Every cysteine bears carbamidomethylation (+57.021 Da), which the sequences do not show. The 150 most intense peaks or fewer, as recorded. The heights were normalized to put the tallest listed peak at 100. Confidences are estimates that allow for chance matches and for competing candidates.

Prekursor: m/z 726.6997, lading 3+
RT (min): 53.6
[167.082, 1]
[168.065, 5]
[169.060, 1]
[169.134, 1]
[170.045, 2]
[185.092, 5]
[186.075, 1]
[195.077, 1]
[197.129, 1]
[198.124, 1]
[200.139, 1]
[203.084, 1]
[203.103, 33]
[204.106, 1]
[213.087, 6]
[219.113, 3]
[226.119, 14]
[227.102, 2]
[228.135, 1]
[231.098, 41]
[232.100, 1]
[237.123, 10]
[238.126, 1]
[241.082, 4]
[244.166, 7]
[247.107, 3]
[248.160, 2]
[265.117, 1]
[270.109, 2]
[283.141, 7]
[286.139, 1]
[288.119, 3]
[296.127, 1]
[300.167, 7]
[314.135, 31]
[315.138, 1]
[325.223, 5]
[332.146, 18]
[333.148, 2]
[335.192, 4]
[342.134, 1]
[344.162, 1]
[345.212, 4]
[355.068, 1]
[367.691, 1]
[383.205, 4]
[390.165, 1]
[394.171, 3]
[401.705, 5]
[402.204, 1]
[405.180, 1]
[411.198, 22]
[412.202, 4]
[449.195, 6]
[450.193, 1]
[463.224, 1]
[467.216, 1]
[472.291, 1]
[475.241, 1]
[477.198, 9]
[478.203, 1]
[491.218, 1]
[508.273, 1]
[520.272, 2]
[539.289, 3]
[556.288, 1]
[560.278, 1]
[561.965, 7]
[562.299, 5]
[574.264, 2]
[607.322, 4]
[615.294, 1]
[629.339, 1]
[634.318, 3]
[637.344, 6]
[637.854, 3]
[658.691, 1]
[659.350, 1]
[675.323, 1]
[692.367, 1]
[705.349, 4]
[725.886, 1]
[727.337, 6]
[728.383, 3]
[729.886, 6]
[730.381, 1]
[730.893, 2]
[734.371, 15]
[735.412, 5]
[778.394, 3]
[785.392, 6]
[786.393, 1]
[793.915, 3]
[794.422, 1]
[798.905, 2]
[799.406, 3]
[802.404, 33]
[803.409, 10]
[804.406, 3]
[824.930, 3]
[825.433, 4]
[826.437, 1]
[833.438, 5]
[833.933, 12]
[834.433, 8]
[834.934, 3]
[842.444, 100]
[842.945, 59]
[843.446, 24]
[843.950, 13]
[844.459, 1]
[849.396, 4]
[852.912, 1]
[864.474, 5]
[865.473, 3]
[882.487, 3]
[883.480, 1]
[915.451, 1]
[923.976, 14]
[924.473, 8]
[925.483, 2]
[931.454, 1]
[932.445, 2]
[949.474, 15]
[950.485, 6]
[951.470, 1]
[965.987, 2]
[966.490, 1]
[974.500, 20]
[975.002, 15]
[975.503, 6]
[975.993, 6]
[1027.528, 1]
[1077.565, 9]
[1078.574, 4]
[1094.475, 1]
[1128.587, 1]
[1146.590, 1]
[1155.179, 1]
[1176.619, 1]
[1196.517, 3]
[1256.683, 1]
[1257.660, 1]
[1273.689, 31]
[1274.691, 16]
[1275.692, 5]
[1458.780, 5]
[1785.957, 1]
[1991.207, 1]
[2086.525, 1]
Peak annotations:
ion	m/z
y2 +TK	248.16
y3 +S	335.19
y5 +AN	520.27
y6 +N	634.32
y7 +A	705.35
y8 +P	802.40
y8++	401.71
y9 +F	949.47
y9++	475.24
y10 +K	1077.57
y10++	539.29
y12 +PV	1273.69
y12++	637.34
y14 +GQ	1458.78
y14++	729.89
y15++ +Q	793.92
y16++ +P	842.44
y17++ +Y	923.98
y18++ +T	974.50
b2 +TE	231.10
b3 +T	332.15
y9-H2O	931.45
y9-NH3	932.45
y13-H2O++	692.37
y16-H2O++	833.44
y16-NH3++	833.93
y17-NH3++	915.45
b2-H2O	213.09
b3-H2O	314.14
b4-H2O	477.20
a2	203.10
int. PV-CO	169.13
int. PV	197.13
int. PQ-CO	198.12
int. PQ	226.12
int. TY-CO	237.12
int. TY-H2O	247.11
int. TY	265.12
int. PQG	283.14
int. PVK	325.22
int. PQGQ	411.20
int. PVKF	472.29
int. PQGQPV	607.32
a2 M+1	204.11
b2 M+1	232.10
int. TY-CO M+1	238.13
b3-H2O M+1	315.14
b3 M+1	333.15
y8++ M+1	402.20
int. PQGQ M+1	412.20
b4-H2O M+1	478.20
y15++ M+1	794.42
y8 M+1	803.41
y8 M+2	804.41
y16-NH3++ M+1	834.43
y16-NH3++ M+2	834.93
y16++ M+1	842.95
y16++ M+2	843.45
y16++ M+3	843.95
y17++ M+1	924.47
y9 M+1	950.49
y18++ M+1	975.00
y18++ M+2	975.50
y10 M+1	1078.57
y12 M+1	1274.69
y12 M+2	1275.69
Potential peptides:
#1 TETYPQGQPVKFPANANSTK [0.99]
Theoretical neutral mass: 2177.0753 Da; Share of listed intensity explained: 77%; Backbone bonds with an ion: 14 of 19; Taxon: Homo sapiens

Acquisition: Sampled organism(s): Homo sapiens. Recorded for this sample: strain: COLO320. Enzyme used for proteolysis: trypsin. Fragmentation technique: HCD.